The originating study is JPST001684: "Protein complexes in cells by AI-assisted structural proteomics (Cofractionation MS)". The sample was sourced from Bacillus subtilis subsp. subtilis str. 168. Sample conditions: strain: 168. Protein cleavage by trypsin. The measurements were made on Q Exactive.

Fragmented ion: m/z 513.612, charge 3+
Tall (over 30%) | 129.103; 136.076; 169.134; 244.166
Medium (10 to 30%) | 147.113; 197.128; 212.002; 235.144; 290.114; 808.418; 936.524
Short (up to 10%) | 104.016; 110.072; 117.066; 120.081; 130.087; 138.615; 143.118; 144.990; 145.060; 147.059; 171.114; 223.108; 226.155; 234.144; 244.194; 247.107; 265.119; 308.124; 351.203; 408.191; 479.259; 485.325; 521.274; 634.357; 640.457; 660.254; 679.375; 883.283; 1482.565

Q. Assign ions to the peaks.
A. 147.11 is y1 +K, 351.20 is y3 +GF, 479.26 is y4 +Q, 679.38 is y6 +TV, 808.42 is y7 +E, 936.52 is y8 +K, 145.06 is b2 +GS, 308.12 is b3 +Y, 129.10 is y1-H2O, 130.09 is y1-NH3, 290.11 is b3-H2O, 117.07 is a2, 169.13 is internal-VP-CO, 197.13 is internal-VP, 120.08 is Imm-F, 136.08 is Imm-Y

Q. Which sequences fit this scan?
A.
1. GSYVPVKETVQGFK, firm

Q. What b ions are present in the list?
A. b2 and b3.

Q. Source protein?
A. ATP synthase subunit beta (atpD, P37809), residues 425 to 438.

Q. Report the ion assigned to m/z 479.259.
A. m/z 479.259 = y4; the last 4 residues (QGFK), charge 1+.

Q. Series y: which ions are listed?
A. y1, y3, y4, y6, y7 and y8.